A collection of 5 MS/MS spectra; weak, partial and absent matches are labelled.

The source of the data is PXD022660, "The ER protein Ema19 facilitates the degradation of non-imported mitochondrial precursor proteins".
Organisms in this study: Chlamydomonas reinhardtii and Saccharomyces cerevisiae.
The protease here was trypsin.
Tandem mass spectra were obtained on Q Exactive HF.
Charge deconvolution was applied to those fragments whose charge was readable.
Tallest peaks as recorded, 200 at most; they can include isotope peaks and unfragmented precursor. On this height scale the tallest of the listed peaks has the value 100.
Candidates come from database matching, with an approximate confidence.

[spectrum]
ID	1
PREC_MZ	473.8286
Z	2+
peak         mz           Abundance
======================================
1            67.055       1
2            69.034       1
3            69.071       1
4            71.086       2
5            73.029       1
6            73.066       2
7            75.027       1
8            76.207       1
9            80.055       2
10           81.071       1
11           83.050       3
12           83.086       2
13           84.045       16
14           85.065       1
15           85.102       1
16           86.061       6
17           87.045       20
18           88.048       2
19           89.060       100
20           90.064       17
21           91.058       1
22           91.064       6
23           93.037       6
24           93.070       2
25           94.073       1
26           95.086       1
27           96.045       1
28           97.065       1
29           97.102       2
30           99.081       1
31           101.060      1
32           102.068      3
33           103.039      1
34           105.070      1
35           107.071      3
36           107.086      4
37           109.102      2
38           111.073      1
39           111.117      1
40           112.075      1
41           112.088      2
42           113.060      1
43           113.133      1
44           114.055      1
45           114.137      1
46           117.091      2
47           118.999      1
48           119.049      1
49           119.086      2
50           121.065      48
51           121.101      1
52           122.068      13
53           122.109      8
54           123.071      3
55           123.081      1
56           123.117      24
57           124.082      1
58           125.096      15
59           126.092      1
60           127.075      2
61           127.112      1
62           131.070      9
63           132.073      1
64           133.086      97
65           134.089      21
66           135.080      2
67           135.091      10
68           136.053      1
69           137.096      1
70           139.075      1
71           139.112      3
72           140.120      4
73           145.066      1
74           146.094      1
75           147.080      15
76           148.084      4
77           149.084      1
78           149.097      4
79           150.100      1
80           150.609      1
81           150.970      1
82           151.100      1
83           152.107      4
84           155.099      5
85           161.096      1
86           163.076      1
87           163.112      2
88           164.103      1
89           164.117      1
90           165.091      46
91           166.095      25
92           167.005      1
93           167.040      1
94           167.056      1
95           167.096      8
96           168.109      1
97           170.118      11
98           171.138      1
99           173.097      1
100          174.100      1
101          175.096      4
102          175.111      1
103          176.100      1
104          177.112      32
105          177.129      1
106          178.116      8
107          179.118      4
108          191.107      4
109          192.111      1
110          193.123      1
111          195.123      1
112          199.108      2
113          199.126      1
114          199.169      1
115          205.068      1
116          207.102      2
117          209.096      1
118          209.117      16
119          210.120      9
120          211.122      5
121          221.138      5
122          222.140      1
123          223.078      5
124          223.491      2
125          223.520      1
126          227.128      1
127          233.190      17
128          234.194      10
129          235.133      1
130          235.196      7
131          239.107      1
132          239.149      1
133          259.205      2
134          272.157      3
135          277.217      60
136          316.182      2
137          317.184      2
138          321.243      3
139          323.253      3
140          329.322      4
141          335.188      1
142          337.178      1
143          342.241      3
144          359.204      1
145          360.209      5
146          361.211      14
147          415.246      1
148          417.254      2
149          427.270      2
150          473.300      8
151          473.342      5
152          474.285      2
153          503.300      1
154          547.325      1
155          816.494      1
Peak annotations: none made
Candidate: no peptide assigned

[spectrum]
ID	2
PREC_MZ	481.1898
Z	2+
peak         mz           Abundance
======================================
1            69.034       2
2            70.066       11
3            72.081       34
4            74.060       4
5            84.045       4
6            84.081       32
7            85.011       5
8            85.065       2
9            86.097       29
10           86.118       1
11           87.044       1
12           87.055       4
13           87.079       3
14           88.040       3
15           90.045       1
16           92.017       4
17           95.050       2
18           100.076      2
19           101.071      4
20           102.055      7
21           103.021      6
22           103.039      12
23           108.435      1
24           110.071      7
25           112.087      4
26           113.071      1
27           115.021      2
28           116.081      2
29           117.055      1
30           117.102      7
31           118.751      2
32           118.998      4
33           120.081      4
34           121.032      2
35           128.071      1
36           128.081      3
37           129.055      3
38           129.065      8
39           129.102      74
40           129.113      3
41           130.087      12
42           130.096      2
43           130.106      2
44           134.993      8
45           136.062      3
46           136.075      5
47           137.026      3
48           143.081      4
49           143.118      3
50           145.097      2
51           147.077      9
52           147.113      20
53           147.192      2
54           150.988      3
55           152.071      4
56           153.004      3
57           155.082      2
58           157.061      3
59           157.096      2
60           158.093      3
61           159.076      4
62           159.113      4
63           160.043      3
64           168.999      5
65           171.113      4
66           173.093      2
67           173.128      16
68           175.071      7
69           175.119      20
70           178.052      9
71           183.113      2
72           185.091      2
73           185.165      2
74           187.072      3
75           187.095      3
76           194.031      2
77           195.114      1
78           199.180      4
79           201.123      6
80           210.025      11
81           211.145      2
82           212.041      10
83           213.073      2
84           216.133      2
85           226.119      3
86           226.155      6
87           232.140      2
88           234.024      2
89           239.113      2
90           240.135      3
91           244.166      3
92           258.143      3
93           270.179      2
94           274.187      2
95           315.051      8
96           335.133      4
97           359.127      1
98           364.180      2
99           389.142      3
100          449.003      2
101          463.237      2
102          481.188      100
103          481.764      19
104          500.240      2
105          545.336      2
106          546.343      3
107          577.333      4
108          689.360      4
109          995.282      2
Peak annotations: none made
Candidate: no confident match

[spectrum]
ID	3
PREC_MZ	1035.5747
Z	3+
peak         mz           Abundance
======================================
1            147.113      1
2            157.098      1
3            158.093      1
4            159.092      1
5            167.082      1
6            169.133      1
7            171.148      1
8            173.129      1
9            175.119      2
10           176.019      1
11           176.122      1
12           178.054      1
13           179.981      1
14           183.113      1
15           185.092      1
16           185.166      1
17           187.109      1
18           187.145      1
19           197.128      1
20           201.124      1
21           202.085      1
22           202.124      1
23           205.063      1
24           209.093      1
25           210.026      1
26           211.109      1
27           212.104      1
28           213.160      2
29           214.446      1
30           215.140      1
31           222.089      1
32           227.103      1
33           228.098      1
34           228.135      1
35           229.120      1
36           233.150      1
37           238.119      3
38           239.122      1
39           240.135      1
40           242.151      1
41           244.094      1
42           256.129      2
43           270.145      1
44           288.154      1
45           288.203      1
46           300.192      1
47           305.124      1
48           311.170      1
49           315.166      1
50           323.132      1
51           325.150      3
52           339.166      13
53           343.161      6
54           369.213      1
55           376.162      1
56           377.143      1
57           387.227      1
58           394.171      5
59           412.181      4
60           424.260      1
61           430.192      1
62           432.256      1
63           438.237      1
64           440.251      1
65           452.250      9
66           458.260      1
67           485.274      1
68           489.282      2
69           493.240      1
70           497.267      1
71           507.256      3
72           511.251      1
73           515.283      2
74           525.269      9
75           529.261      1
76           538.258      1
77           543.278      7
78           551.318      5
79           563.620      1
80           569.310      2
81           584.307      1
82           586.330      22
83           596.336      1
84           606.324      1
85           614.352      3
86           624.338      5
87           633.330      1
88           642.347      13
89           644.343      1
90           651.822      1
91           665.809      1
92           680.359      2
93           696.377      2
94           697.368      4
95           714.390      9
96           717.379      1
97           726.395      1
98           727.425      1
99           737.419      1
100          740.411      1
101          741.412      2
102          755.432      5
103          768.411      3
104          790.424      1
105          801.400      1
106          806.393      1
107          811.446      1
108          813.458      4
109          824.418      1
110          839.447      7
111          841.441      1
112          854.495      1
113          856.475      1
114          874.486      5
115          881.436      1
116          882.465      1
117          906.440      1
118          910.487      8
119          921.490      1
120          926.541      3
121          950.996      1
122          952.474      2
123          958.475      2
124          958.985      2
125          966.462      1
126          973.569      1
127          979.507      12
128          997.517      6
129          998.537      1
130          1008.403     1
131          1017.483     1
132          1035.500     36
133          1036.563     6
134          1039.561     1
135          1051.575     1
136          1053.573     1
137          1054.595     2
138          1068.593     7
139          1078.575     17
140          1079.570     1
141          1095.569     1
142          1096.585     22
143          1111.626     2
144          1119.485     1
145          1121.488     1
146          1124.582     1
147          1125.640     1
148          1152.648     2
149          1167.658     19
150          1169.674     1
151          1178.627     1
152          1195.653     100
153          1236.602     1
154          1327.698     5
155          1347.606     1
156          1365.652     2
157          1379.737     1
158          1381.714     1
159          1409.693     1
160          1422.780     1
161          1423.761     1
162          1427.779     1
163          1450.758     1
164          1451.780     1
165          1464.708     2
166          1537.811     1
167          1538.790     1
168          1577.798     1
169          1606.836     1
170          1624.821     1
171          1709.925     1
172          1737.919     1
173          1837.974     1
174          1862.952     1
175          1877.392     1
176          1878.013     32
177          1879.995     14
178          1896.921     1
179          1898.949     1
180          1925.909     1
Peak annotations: none made
Candidate: no reliable match

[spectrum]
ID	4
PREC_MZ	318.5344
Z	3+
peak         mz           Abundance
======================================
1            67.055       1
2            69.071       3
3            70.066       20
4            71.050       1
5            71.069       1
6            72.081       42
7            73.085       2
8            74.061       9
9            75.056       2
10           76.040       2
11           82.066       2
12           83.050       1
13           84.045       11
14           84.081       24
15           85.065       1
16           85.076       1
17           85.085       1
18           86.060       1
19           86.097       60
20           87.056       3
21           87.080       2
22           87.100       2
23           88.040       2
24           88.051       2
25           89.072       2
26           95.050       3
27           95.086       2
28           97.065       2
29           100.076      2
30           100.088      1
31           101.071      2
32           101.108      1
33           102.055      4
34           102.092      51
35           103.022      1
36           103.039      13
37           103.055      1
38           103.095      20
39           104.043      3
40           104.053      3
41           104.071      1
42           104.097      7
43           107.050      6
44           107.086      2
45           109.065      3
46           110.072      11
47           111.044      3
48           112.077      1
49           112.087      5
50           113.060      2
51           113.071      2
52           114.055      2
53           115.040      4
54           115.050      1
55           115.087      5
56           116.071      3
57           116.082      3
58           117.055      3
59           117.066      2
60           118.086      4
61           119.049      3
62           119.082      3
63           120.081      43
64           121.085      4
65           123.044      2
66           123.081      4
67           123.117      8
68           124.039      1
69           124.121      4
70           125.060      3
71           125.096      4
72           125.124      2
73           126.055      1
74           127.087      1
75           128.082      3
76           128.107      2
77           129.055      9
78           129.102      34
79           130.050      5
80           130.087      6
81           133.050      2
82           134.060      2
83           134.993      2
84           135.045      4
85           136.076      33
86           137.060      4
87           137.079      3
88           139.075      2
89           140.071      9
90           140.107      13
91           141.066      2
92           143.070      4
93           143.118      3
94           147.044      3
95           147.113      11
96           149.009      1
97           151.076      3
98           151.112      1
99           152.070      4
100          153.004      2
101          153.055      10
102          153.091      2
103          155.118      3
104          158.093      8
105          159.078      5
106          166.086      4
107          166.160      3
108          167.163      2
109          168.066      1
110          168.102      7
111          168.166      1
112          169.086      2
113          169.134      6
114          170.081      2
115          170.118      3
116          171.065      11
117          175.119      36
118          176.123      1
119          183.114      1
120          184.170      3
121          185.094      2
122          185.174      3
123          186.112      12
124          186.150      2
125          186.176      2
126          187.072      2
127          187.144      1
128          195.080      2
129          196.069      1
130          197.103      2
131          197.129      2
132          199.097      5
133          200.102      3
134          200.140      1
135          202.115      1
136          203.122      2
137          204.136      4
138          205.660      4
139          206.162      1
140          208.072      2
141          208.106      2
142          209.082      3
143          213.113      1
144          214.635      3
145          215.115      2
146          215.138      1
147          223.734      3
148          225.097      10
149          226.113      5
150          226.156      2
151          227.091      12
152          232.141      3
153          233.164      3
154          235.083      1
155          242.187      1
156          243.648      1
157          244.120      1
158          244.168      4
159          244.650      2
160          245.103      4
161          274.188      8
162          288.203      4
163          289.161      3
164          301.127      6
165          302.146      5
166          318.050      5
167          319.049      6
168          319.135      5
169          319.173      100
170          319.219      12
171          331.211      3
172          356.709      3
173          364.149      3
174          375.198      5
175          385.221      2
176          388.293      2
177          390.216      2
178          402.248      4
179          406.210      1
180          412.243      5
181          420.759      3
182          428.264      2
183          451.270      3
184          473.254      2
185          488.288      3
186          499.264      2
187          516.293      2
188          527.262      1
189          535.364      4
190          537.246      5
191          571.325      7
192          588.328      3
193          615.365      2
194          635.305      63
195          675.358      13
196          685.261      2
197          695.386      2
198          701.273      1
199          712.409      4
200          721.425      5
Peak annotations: y1 = 175.119; y2 = 288.203; y3 = 402.248; y4 = 516.293; y5 = 615.365; y6 = 712.409; y6 2+ = 356.709; y7 2+ = 420.759; b2 = 242.187; y1-NH3 = 158.093; y3-NH3 = 385.221; y4-NH3 = 499.264; y6-NH3 = 695.386; y7-NH3 2+ = 412.243; imm. P = 70.066; imm. V = 72.081; imm. K-NH3 = 84.081; imm. L/I = 86.097; imm. N = 87.056; imm. K = 101.108; imm. R-NH3 = 112.087; imm. P iso1 = 71.069; imm. V iso1 = 73.085; imm. K-NH3 iso1 = 85.085; imm. L/I iso1 = 87.100; y1 iso1 = 176.123
Candidate: IKPVNNLR
Probability correct: 60%
Competing matches: -

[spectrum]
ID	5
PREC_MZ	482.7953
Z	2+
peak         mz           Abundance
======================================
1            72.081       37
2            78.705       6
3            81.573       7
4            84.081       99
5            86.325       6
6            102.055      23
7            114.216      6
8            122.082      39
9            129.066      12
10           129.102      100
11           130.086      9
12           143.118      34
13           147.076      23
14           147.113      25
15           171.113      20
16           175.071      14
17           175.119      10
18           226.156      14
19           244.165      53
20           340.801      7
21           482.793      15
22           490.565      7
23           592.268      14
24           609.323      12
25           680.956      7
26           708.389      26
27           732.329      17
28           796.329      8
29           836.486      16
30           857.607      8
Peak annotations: y1 = 147.113; y2 = 244.165; y5 = 609.323; y6 = 708.389; y7 = 836.486; y1-H2O = 129.102; y1-NH3 = 130.086; y2-H2O = 226.156; precursor 2+ = 482.793; imm. V = 72.081; imm. K-NH3 = 84.081
Candidate: KKVYTTPK
Probability correct: 95%
Competing matches: -
Modified residues: none
Monoisotopic mass: 963.5753 Da
Bonds covered: 5 of 7
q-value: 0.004
Source protein: Ubiquitin-ribosomal protein eS31 fusion protein (RPS31, P05759)